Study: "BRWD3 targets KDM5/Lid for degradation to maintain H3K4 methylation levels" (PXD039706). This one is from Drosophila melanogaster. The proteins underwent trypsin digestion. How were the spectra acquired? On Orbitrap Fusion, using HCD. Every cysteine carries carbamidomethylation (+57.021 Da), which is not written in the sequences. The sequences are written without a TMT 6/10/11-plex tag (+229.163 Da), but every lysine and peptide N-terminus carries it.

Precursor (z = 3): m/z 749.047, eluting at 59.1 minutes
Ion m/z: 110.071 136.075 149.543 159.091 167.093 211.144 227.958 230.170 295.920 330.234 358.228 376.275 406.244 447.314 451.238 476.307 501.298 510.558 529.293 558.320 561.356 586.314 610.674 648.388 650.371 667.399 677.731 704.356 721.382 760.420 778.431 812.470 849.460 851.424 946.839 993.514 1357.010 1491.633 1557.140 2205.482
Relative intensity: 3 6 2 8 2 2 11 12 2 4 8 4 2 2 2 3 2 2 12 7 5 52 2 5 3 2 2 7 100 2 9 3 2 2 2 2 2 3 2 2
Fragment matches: 159.091 Imm-W | 230.170 cleaved tag | 376.275 y1 | 447.314 y2 | 476.307 b2 | 561.356 y3 | 648.388 y4 | 650.371 b4 | 760.420 b5-H2O | 778.431 b5 | 849.460 y6 | 993.514 y8
Leading candidate: FVSSQWNSSGSSNSNAK, good, 90%
Theoretical neutral mass: 2244.1177 Da
Bond coverage: 9 of 16
Source protein: Zormin, isoform J (zormin, M9PBJ1)
Residues: 3431-3447
Species: Drosophila melanogaster